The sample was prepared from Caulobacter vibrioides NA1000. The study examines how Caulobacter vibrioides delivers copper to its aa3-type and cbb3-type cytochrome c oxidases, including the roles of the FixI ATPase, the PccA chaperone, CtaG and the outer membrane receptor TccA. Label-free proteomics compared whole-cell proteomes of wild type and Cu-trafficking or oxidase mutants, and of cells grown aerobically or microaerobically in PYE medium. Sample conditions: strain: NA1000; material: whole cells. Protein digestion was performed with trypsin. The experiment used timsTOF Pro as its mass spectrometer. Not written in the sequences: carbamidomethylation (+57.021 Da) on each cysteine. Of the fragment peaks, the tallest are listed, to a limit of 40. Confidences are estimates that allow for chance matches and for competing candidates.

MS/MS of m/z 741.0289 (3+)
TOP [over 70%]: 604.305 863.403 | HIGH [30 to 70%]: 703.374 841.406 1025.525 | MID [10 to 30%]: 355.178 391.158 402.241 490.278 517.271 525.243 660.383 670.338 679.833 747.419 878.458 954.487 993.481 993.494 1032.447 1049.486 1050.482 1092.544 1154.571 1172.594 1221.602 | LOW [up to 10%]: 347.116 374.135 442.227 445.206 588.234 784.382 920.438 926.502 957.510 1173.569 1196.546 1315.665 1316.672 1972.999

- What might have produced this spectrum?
  KDPTVENGLAFWCVSDNLR, 99%

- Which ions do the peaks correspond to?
  402.241 is y3 | 517.271 is y4 | 604.305 is y5 | 703.374 is y6 | 863.403 is y7 | 1049.486 is y8 | 525.243 is y8 2+ | 1196.546 is y9 | 442.227 is b4 | 670.338 is b6 | 784.382 is b7 | 841.406 is b8 | 954.487 is b9 | 1025.525 is b10 | 1172.594 is b11 | 679.833 is b12 2+ | 1032.447 is y8-NH3 | 1154.571 is b11-H2O | 347.116 is int(WC)

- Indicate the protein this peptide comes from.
  Aspartate-semialdehyde dehydrogenase (asd, A0A0H3C356), residues 298 to 316.